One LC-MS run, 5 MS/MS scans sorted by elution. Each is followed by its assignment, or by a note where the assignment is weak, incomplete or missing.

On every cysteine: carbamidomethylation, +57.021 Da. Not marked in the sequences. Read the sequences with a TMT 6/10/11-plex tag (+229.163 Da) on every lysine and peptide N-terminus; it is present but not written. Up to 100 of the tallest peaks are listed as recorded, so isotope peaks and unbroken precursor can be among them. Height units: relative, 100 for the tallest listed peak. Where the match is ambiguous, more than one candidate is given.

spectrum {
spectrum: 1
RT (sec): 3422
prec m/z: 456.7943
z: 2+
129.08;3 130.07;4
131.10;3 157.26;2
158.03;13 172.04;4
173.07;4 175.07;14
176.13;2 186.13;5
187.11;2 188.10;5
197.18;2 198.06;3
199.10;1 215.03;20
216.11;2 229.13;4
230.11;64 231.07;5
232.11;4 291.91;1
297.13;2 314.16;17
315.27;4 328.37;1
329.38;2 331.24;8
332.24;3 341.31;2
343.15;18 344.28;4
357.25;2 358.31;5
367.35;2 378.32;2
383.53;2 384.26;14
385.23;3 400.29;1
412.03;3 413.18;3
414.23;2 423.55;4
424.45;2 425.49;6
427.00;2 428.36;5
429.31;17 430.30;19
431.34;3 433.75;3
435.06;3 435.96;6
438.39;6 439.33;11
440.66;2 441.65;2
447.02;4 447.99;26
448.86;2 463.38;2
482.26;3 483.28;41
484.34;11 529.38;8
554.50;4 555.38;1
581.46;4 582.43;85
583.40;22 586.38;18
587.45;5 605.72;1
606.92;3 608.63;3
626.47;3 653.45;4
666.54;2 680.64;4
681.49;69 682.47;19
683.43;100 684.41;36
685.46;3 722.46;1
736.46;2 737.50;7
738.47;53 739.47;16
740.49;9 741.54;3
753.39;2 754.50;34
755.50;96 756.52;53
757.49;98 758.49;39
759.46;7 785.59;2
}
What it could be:
1. PGVVVGR: high
Mods: only the fixed ones
Precursor mass error: -1.6 ppm
Interpreted peaks: 158.03 = y1-NH3+ | 175.07 = y1+ | 215.03 = y2-NH3+ | 232.11 = y2+ | 314.16 = y3-NH3+ | 331.24 = y3+ | 384.26 = b2+ | 385.23 = b2+ isotope | 430.30 = y4+ | 431.34 = y4+ isotope | 447.99 = precursor-H2O++ | 483.28 = b3+ | 484.34 = b3+ isotope | 529.38 = y5+ | 582.43 = b4+ | 583.40 = b4+ isotope | 586.38 = y6+ | 587.45 = y6+ isotope | 653.45 = a5+ | 681.49 = b5+ | 682.47 = b5+ isotope | 738.47 = b6+ | 739.47 = b6+ isotope

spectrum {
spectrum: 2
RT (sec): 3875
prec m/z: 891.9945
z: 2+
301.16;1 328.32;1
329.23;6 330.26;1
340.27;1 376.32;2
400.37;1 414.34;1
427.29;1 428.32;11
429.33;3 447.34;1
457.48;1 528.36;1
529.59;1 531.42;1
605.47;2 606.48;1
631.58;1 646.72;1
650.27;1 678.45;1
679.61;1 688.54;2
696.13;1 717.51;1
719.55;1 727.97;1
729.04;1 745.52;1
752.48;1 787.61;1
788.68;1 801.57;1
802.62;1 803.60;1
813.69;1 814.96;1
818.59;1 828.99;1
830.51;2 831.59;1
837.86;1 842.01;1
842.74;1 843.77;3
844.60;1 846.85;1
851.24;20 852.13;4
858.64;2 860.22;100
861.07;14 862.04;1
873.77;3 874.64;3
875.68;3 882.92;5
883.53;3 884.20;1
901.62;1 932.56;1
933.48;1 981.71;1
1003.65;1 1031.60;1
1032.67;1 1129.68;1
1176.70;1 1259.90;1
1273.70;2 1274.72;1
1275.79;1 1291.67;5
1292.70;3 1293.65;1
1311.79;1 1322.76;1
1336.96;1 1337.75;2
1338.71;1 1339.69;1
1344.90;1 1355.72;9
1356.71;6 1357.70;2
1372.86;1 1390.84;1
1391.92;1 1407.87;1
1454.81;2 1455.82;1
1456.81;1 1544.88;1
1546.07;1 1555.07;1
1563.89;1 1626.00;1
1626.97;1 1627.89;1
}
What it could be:
1. VVP[Oxidation]NYNVM[Oxidation]GTAK: medium
Interpreted peaks: 329.23 = b1+ | 376.32 = y1+ | 428.32 = b2+ | 882.92 = precursor-H2O++ | 1355.72 = y10+ | 1356.71 = y10+ isotope

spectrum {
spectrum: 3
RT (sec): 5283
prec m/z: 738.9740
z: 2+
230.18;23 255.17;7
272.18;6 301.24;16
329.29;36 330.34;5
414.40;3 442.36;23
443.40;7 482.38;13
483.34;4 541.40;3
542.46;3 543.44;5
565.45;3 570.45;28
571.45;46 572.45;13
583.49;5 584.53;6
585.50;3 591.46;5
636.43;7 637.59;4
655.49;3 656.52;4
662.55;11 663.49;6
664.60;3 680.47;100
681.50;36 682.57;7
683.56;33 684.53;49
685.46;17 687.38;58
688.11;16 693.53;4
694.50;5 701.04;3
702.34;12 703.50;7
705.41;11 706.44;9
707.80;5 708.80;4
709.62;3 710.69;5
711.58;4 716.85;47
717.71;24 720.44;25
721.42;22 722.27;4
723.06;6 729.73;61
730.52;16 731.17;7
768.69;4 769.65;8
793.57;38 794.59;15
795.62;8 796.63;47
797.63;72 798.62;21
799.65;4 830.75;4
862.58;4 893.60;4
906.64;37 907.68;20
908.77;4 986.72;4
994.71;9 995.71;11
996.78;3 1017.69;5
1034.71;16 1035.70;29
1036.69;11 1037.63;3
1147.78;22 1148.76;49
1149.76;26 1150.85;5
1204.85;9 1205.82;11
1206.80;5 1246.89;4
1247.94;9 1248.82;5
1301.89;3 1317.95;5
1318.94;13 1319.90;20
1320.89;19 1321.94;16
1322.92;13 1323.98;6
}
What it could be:
1. VLQLLPTPIPR via the M+1 peak: low
2. VLQ[Deamidated]LLPTPIPR: low
Interpreted peaks, assuming the first: 255.17 = y2-NH3+ | 272.18 = y2+ | 301.24 = a1+ | 329.29 = b1+ | 414.40 = a2+ | 442.36 = b2+ | 443.40 = b2+ isotope | 482.38 = y4+ | 483.34 = y4+ isotope | 542.46 = a3+ | 570.45 = b3+ | 583.49 = y5+ | 655.49 = a4+ | 662.55 = y6-H2O+ | 680.47 = y6+ | 681.50 = y6+ isotope | 683.56 = b4+ | 729.73 = precursor-H2O++ | 793.57 = y7+ | 794.59 = y7+ isotope | 796.63 = b5+ | 893.60 = b6+ | 906.64 = y8+ | 907.68 = y8+ isotope | 994.71 = b7+ | 1017.69 = y9-NH3+ | 1034.71 = y9+ | 1147.78 = y10+ | 1204.85 = b9+ | 1301.89 = b10+

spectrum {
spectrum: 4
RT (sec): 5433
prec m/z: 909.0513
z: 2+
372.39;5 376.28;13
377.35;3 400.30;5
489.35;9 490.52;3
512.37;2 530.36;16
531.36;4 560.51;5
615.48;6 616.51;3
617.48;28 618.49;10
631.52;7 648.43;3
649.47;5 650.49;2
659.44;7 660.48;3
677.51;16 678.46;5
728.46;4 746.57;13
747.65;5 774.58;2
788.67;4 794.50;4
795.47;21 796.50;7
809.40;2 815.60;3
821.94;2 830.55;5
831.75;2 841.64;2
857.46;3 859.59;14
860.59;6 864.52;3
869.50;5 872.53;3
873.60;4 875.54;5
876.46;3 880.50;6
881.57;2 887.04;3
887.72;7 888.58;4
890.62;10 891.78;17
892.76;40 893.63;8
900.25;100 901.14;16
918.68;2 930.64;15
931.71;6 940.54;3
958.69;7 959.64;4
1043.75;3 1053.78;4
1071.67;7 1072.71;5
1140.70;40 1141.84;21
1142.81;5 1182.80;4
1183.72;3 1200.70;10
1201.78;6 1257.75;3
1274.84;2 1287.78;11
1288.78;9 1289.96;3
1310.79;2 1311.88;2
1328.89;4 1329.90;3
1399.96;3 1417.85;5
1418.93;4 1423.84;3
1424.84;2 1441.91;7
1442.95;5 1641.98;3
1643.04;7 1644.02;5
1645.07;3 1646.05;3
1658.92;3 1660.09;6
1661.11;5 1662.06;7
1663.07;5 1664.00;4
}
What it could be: unassigned

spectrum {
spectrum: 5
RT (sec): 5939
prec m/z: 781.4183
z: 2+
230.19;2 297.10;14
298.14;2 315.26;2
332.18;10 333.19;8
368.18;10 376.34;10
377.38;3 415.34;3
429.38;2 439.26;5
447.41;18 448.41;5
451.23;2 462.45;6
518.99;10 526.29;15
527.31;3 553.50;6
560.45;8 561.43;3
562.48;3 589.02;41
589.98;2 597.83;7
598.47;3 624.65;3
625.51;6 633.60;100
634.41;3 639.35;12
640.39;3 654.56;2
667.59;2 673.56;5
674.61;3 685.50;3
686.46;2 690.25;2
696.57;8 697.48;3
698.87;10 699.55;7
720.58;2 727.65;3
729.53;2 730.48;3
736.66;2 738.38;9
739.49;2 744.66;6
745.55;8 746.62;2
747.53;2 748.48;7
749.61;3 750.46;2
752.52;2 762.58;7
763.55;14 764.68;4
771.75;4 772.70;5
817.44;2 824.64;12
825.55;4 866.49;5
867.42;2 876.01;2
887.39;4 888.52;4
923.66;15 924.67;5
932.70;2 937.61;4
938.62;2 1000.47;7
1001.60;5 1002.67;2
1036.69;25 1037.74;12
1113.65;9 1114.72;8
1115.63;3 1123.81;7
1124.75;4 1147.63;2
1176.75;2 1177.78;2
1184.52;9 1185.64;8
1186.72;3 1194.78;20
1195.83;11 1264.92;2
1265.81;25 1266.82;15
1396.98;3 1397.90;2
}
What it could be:
1. ANPLAQVLSAAMM[Oxidation]: high
Mods: oxidation on M13
Precursor mass error: +0.9 ppm
Interpreted peaks: 297.10 = y2+ | 368.18 = y3+ | 415.34 = b2+ | 439.26 = y4+ | 526.29 = y5+ | 527.31 = y5+ isotope | 625.51 = b4+ | 639.35 = y6+ | 640.39 = y6+ isotope | 696.57 = b5+ | 697.48 = b5+ isotope | 738.38 = y7+ | 739.49 = y7+ isotope | 824.64 = b6+ | 825.55 = b6+ isotope | 866.49 = y8+ | 867.42 = y8+ isotope | 923.66 = b7+ | 924.67 = b7+ isotope | 937.61 = y9+ | 938.62 = y9+ isotope | 1036.69 = b8+ | 1037.74 = b8+ isotope | 1123.81 = b9+ | 1124.75 = b9+ isotope | 1147.63 = y11+ | 1176.75 = b10-H2O+ | 1194.78 = b10+ | 1195.83 = b10+ isotope | 1265.81 = b11+ | 1266.82 = b11+ isotope | 1396.98 = b12+ | 1397.90 = b12+ isotope

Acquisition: The analysed material came from Synechococcus elongatus PCC 7942 = FACHB-805. The study asks how the circadian clock controls glycogen metabolism in the cyanobacterium Synechococcus elongatus PCC 7942, focusing on rhythmic condensation of glycogen synthase GlgA. Cells collected at dawn and dusk were separated into insoluble pellet and soluble supernatant fractions, and their proteomes were compared by TMT-labelled quantitative proteomics. Experimental condition: strain: PCC 7942; time: dusk; extract: soluble supernatant fraction. The digest was prepared with trypsin. The fragmentation method was CID, and the measurements were made on Orbitrap Fusion Lumos. Fragments were measured at unit resolution, so match them within 0.5 m/z.